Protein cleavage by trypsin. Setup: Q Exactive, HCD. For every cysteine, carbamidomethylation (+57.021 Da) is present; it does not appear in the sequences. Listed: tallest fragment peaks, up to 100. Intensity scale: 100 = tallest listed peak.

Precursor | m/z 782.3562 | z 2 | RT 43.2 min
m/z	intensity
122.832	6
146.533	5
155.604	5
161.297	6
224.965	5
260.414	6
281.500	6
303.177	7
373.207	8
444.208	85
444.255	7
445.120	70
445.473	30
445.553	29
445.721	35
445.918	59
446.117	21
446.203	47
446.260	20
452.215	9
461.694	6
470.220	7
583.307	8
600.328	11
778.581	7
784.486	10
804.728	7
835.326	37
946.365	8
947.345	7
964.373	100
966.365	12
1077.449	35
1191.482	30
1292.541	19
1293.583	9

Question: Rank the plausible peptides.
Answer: TGLTNIEEENCQR
Match confidence: 0.99
Other contenders: n/a

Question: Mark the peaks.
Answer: 303.177 y2, 835.326 y6, 964.373 y7, 1077.449 y8, 1191.482 y9, 1292.541 y10, 373.207 b4, 600.328 b6, 946.365 y7-H2O, 947.345 y7-NH3, 470.220 b5-NH3, 583.307 b6-NH3